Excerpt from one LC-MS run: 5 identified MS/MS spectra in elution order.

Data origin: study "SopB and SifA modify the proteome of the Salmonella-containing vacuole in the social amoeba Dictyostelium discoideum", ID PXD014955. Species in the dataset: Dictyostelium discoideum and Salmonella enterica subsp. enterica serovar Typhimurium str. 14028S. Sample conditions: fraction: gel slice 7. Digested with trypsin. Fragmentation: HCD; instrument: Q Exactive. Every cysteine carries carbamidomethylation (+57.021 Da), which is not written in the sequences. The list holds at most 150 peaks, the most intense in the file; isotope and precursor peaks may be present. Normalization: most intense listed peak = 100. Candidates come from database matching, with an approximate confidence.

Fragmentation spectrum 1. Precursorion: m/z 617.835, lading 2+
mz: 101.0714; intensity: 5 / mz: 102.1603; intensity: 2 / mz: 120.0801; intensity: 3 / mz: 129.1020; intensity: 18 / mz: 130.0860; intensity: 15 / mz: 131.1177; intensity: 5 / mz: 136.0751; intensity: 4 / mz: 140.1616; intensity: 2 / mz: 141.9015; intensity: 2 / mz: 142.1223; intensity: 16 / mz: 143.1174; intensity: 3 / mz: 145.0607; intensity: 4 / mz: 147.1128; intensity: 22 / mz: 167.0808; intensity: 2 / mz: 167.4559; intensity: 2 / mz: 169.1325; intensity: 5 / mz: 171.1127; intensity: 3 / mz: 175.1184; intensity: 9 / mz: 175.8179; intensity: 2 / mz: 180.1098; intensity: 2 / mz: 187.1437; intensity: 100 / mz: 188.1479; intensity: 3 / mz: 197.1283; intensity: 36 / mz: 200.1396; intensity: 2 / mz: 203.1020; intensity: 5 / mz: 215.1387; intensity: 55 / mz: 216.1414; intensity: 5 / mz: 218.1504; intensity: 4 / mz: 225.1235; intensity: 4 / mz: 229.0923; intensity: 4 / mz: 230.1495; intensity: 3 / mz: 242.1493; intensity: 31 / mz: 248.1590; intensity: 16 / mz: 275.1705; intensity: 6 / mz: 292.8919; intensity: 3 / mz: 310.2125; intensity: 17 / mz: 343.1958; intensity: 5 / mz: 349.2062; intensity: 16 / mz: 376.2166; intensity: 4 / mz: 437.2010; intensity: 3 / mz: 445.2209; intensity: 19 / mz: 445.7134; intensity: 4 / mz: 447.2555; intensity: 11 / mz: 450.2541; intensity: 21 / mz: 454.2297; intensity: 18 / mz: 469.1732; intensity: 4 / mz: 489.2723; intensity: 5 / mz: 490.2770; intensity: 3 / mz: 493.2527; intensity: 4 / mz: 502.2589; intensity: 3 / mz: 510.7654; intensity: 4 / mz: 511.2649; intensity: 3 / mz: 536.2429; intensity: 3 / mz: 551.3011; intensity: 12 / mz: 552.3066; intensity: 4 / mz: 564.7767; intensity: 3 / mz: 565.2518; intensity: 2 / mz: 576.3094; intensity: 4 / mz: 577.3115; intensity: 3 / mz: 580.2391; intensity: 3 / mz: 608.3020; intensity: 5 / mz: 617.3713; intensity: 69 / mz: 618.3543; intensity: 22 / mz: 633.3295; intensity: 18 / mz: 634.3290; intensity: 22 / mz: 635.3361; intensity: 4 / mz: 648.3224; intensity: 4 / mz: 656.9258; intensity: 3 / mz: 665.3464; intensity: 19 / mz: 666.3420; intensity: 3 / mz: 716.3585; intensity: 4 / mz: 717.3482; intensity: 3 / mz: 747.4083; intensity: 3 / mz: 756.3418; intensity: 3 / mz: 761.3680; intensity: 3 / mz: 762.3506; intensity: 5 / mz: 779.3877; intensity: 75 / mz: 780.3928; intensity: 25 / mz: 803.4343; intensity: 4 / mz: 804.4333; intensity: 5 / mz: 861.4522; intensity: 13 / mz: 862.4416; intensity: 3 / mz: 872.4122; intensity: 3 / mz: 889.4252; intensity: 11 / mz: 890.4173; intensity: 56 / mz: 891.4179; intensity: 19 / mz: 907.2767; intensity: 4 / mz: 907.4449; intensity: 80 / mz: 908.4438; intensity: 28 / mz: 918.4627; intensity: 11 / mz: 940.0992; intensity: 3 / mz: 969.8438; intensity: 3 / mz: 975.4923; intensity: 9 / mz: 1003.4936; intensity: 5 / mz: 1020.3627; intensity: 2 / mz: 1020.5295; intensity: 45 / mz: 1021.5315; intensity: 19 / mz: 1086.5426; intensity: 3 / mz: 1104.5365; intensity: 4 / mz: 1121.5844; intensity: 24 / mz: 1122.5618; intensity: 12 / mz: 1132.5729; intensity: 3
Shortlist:
  ITIQNNTTTTK - confident, 99%
Fragment ions: 101.07 immonium Q; 129.10 y1-18; 130.09 y1-17; 147.11 y1; 187.14 a2; 188.15 a2 isotope; 197.13 b2-18; 203.10 int TT; 215.14 b2; 216.14 b2 isotope; 229.09 int NN; 230.15 y2-18; 242.15 int IQ; 248.16 y2; 310.21 b3-18; 343.20 int TIQ; 349.21 y3; 445.22 y8-18(2+); 445.71 y8-17(2+); 450.25 y4; 454.23 y8(2+); 502.26 y9-17(2+); 510.77 y9(2+); 511.26 y9(2+) isotope; 551.30 y5; 552.31 y5 isotope; 648.32 y6-17; 665.35 y6; 761.37 y7-18; 762.35 y7-17; 779.39 y7; 780.39 y7 isotope; 889.43 y8-18; 890.42 y8-17; 891.42 y8-17 isotope; 907.44 y8; 908.44 y8 isotope; 1003.49 y9-17; 1020.53 y9; 1021.53 y9 isotope; 1104.54 y10-17; 1121.58 y10

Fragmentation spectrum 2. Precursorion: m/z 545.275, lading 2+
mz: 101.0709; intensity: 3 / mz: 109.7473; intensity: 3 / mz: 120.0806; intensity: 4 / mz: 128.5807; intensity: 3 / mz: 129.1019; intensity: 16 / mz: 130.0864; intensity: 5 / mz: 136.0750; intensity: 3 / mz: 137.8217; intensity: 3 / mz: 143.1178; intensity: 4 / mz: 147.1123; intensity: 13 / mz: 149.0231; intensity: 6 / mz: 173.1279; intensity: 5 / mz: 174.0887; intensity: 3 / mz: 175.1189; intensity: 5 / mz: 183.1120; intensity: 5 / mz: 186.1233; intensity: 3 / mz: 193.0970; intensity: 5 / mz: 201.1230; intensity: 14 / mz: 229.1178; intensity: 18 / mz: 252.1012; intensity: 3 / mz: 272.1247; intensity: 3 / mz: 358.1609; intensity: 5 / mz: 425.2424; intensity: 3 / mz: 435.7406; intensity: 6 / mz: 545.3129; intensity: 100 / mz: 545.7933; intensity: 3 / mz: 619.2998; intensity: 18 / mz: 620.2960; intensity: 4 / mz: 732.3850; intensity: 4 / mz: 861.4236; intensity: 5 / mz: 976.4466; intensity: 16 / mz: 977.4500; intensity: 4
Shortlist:
  IDELTDQQK - probable, 90%
Fragment ions: 101.07 immonium Q; 129.10 y1-18; 130.09 y1-17; 147.11 y1; 201.12 a2; 229.12 b2; 358.16 b3; 619.30 y5; 732.39 y6; 861.42 y7; 976.45 y8; 977.45 y8 isotope

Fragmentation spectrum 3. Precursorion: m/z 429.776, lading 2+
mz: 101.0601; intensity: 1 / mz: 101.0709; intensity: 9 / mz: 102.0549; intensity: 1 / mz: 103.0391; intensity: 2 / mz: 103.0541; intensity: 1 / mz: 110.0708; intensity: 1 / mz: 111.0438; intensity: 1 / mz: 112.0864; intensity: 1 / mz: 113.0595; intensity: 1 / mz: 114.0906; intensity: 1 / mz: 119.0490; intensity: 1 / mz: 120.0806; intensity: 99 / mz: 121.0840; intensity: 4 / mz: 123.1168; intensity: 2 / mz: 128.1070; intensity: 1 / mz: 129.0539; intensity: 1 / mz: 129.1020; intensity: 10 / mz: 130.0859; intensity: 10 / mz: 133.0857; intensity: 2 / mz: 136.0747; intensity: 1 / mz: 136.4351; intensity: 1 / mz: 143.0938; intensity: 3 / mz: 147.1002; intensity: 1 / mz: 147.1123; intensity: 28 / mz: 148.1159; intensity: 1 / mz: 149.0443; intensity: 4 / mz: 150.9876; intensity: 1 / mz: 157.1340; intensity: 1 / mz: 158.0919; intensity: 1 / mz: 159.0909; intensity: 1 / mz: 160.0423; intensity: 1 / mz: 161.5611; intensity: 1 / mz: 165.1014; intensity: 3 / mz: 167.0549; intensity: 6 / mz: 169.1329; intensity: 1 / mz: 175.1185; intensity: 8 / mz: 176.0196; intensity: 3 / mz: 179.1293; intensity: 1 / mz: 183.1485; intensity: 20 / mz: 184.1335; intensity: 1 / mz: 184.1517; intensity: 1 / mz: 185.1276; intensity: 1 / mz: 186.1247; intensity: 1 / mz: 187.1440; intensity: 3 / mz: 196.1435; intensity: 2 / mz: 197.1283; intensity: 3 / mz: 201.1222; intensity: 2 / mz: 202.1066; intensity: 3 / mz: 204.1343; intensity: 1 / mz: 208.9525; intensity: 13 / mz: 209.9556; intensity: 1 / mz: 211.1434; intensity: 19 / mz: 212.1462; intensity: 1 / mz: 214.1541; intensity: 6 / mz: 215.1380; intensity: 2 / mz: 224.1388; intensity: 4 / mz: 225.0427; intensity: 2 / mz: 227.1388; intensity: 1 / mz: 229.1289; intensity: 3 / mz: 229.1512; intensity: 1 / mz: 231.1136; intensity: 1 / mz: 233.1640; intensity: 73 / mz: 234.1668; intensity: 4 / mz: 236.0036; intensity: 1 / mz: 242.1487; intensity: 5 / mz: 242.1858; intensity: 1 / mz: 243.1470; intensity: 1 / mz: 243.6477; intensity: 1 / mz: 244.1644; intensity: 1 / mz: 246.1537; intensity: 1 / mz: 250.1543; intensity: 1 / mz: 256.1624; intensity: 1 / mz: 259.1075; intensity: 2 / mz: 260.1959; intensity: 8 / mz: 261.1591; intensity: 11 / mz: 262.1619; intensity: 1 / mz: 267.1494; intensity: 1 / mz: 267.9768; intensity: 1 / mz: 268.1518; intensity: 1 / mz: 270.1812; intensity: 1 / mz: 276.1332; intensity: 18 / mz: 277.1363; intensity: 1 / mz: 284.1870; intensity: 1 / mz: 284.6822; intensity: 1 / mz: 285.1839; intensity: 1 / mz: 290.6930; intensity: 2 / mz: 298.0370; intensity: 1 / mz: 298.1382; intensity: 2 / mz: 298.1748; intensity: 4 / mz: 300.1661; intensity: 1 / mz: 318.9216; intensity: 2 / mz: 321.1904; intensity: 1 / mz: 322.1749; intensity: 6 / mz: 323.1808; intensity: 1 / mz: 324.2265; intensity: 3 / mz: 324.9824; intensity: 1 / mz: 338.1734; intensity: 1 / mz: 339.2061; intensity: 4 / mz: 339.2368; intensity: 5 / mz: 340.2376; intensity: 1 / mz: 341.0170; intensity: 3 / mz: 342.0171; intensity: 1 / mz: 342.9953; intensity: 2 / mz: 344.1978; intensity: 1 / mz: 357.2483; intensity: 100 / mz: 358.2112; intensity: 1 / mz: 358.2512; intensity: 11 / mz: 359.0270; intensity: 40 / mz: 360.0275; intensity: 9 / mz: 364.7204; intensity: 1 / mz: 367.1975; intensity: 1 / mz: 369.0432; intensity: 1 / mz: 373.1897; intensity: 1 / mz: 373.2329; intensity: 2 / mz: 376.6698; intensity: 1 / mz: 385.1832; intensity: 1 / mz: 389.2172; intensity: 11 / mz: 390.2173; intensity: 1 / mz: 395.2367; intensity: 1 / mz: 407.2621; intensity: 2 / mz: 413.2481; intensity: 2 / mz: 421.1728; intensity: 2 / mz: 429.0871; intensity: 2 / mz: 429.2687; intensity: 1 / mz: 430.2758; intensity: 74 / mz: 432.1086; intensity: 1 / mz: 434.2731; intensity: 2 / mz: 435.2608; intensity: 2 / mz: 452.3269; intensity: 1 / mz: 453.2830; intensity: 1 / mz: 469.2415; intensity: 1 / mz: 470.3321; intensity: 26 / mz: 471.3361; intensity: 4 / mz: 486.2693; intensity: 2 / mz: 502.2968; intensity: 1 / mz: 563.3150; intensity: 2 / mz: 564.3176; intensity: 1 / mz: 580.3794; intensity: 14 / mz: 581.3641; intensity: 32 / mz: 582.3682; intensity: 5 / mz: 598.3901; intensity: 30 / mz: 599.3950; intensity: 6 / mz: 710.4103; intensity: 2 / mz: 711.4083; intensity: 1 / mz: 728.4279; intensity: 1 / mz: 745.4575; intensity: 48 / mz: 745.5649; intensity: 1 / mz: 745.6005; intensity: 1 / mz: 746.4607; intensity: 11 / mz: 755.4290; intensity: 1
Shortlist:
  LFQLPIK - probable, 95%
Fragment ions: 101.07 immonium Q; 120.08 immonium F; 121.08 immonium F isotope; 129.10 y1-18; 130.09 y1-17; 147.11 y1; 148.12 y1 isotope; 183.15 int LP-28; 184.15 int LP-28 isotope; 211.14 int LP; 212.15 int LP isotope; 214.15 int QL-28; 233.16 a2; 234.17 a2 isotope; 242.15 int QL; 242.19 y2-18; 243.15 b2-18; 260.20 y2; 261.16 b2; 262.16 b2 isotope; 276.13 int FQ; 277.14 int FQ isotope; 324.23 int LPI; 339.24 y3-18; 340.24 y3-18 isotope; 357.25 y3; 358.25 y3 isotope; 364.72 y6-17(2+); 373.23 y6(2+); 389.22 b3; 390.22 b3 isotope; 470.33 y4; 471.34 y4 isotope; 486.27 int FQLP; 502.30 b4; 581.36 y5-17; 582.37 y5-17 isotope; 598.39 y5; 599.40 y5 isotope; 728.43 y6-17; 745.46 y6; 746.46 y6 isotope

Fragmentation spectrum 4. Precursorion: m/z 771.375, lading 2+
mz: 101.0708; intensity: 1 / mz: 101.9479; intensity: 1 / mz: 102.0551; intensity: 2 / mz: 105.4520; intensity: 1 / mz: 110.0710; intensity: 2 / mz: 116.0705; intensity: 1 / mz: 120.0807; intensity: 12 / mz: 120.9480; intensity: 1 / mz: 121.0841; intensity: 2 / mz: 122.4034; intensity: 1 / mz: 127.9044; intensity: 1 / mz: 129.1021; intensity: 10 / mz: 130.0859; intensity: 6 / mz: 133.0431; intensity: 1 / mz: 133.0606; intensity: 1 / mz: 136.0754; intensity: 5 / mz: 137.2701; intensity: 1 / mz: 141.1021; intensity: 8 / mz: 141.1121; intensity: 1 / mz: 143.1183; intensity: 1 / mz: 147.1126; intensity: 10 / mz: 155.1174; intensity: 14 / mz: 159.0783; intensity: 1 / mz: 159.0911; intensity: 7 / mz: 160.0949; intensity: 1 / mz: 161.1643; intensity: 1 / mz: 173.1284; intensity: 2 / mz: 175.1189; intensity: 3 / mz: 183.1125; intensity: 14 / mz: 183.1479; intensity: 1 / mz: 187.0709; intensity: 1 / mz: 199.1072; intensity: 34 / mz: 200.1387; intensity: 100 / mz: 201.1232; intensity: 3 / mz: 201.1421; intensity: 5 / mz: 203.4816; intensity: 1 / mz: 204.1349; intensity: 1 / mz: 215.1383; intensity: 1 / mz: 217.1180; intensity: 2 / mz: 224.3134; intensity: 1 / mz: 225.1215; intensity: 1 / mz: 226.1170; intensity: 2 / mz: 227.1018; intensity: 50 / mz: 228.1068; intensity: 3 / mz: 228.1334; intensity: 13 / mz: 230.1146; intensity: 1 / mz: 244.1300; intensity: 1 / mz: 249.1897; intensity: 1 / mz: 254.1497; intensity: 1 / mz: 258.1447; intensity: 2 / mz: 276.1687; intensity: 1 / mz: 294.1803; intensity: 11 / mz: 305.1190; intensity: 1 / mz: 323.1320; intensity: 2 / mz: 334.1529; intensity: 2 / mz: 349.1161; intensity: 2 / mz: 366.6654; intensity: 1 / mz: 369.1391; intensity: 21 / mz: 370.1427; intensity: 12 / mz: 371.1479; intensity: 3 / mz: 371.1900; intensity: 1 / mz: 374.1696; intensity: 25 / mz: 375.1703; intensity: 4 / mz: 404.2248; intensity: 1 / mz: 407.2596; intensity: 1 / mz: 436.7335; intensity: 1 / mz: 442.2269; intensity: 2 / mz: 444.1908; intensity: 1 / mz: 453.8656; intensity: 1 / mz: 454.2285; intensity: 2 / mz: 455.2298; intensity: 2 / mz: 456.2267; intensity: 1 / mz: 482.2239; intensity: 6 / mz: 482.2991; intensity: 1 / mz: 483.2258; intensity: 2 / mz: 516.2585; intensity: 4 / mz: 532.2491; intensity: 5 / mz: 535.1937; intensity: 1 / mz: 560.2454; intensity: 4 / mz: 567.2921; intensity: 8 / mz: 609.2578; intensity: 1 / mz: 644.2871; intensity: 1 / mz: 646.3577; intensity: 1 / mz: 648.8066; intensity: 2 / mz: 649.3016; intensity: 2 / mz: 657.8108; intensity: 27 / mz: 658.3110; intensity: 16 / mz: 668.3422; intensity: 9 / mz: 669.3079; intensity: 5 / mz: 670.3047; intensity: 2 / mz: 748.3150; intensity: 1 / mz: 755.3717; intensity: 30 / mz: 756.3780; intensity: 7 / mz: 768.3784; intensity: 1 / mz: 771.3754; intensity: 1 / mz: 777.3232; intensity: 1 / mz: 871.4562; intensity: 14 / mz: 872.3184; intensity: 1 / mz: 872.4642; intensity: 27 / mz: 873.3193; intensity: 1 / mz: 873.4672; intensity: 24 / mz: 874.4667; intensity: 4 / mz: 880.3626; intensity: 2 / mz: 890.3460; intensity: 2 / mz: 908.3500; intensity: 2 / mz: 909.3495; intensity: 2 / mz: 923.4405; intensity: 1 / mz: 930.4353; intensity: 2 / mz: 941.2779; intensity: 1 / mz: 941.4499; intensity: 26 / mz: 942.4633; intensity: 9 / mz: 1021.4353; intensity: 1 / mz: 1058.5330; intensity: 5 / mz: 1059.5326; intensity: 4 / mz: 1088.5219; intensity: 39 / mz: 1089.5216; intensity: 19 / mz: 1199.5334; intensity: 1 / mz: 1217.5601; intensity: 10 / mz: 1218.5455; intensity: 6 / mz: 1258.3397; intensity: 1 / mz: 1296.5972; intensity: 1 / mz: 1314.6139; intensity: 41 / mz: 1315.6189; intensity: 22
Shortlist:
  NIPEFWSTCIFK - confident, 99%
Fragment ions: 102.06 immonium E; 120.08 immonium F; 121.08 immonium F isotope; 129.10 y1-18; 130.09 y1-17; 133.04 immonium C(cam); 147.11 y1; 159.09 immonium W; 160.09 immonium W isotope; 199.11 int PE-28; 200.14 a2; 201.14 a2 isotope; 227.10 int PE; 228.11 int PE isotope; 228.13 b2; 276.17 y2-18; 294.18 y2; 334.15 int FW; 349.12 int STC; 374.17 int PEF; 375.17 int TCI; 407.26 y3; 454.23 b4; 535.19 int WSTC; 560.25 int PEFW; 567.29 y4; 648.81 y10-18(2+); 657.81 y10(2+); 658.31 y10(2+) isotope; 668.34 y5; 755.37 y6; 756.38 y6 isotope; 771.38 p(2+); 923.44 y7-18; 941.45 y7; 1088.52 y8; 1089.52 y8 isotope; 1217.56 y9; 1296.60 y10-18; 1314.61 y10; 1315.62 y10 isotope

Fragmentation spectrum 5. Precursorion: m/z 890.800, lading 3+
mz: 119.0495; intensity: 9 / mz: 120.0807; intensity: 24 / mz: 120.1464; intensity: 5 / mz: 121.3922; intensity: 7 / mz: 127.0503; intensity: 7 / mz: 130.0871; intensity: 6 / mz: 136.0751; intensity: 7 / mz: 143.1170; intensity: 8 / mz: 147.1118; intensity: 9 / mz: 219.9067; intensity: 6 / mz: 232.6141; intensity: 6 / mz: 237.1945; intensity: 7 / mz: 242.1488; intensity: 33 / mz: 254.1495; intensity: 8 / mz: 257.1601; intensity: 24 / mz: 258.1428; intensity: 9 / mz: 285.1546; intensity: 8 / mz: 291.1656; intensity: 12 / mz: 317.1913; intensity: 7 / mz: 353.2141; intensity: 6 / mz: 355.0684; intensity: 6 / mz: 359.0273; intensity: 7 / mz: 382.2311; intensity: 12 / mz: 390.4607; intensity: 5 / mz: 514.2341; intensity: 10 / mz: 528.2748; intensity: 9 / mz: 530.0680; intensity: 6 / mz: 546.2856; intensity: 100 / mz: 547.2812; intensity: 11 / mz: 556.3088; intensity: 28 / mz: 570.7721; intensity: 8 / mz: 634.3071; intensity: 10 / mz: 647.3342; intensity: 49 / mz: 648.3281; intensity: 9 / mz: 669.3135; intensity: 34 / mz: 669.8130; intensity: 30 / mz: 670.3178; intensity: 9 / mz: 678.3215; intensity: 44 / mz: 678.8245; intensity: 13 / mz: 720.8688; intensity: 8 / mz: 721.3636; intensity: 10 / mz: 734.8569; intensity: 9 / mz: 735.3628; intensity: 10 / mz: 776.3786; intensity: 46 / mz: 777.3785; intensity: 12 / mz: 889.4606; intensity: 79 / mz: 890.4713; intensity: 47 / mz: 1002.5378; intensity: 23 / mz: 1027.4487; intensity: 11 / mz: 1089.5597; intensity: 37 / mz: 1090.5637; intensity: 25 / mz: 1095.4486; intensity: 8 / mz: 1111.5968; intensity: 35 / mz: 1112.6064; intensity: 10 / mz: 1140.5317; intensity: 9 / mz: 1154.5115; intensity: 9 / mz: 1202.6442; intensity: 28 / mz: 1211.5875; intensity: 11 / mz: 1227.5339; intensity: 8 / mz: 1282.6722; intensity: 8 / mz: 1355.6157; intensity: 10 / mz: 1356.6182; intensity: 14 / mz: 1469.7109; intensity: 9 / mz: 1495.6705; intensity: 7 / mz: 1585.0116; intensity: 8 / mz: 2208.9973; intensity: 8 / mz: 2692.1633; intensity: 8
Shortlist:
  IQPLHCYDLASGILSILETPGTSGK - confident, 99%
Fragment ions: 130.09 y1-17; 136.08 immonium Y; 147.11 y1; 242.15 b2; 258.14 int SGI; 291.17 y3; 514.23 b8(2+); 528.27 y6-18; 546.29 y6; 570.77 b9(2+); 647.33 y7; 669.31 b12-18(2+); 669.81 b12-18(2+) isotope; 670.32 b12-18(2+) 2nd isotope; 678.32 b12(2+); 678.82 b12(2+) isotope; 734.86 b13(2+); 735.36 b13(2+) isotope; 776.38 y8; 777.38 y8 isotope; 1002.54 y10; 1027.45 b8; 1089.56 y11; 1090.56 y11 isotope; 1111.60 b20(2+); 1140.53 b9; 1202.64 y12; 1211.59 b10; 1355.62 b12; 1356.62 b12 isotope